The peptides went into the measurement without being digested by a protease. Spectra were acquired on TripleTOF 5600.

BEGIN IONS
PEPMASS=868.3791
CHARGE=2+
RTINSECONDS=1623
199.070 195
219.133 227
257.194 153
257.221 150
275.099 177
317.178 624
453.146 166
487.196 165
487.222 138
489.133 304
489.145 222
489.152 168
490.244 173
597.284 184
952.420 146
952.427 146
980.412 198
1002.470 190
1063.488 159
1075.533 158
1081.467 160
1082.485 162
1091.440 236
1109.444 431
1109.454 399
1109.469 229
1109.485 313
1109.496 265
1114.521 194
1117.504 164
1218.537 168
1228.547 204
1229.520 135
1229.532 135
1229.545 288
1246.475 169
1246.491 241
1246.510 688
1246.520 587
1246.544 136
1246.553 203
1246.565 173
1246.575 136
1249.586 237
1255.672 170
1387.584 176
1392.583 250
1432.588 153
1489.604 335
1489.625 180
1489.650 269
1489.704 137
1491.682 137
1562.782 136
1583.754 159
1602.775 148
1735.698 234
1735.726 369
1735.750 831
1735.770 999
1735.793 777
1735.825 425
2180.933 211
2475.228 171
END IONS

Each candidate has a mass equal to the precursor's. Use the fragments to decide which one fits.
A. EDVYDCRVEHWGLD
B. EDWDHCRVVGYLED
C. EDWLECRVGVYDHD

EDVYDCRVEHWGLD, listed as A. Looking at matched b and y ions, we get 10 for A, 1 for B and 2 for C.

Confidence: 99%
Peaks accounted for: 1735.750 is precursor+, 1246.520 is b10+, 1109.454 is b9+, 1392.583 is y11+, 1091.440 is b9-H2O+, 980.412 is b8+, 1114.521 is y9+, 1489.625 is b12+, 490.244 is y4+, 1218.537 is a10+, 1082.485 is a9+ isotope, 1081.467 is a9+, 1432.588 is b11+, 952.420 is a8+, 1491.682 is y12+, 1229.520 is b10-NH3+, 1229.532 is y10+